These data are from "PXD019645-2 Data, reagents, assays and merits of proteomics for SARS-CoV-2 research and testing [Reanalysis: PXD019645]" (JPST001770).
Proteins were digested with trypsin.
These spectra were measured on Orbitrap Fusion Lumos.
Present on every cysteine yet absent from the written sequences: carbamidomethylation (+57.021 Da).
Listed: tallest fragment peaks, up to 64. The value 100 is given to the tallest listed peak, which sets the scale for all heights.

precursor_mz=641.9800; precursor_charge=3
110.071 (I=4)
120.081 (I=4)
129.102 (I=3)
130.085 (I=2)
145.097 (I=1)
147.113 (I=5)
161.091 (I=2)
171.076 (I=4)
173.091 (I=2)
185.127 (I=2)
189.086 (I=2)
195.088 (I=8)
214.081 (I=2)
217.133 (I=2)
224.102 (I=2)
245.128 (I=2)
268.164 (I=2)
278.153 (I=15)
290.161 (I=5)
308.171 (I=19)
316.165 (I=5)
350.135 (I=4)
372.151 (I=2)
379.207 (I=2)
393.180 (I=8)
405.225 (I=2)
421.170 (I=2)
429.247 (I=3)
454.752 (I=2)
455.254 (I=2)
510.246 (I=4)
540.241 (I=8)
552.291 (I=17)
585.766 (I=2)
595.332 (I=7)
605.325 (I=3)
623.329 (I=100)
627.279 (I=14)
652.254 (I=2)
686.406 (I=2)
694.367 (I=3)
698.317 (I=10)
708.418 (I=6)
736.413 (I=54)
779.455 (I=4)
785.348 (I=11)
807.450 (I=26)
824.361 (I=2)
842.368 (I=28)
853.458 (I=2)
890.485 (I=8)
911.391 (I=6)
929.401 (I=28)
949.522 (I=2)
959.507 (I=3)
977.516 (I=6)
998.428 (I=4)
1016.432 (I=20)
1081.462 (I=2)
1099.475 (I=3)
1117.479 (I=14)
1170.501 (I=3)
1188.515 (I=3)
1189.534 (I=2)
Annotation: y1 +K at 147.113; y2 +M at 278.153; y3 +D at 393.180; y5 +SF at 627.279; y6 +A at 698.317; y7 +S at 785.348; y8 +G at 842.368; y9 +S at 929.401; y10 +S at 1016.432; y11 +T at 1117.479; y12 +A at 1188.515; b2 +HG at 195.088; b3 +I at 308.171; b4 +P at 405.225; b5 +F at 552.291; b6 +A at 623.329; b7 +L at 736.413; b8 +A at 807.450; b9²⁺ +T at 454.752; y1-H2O at 129.102; y1-NH3 at 130.085; y8-H2O at 824.361; y9-H2O at 911.391; y10-H2O at 998.428; y11-H2O at 1099.475; y12-H2O at 1170.501; b3-H2O at 290.161; b9-H2O at 890.485; b10-H2O at 977.516; a6 at 595.332; a7 at 708.418; a8 at 779.455; internal AT-CO at 145.097; internal TS-CO at 161.091; internal TS-H2O at 171.076; internal AT at 173.091; internal AL at 185.127; internal TS at 189.086; internal PF-CO at 217.133; internal PF at 245.128; internal GIP at 268.164; internal PFA at 316.165; internal SFD at 350.135; internal ASFD at 421.170; internal IPFA at 429.247; imm H at 110.071; imm F at 120.081
Potential peptides: {"HGIPFALATSSGSASFDMK": 0.99}
Modified residues: none | Precursor error: -0.8 ppm | Bond coverage: 16 of 18 | Observed mass: 1922.918 Da | Stretches of unproven order: H1-G2, S15-F16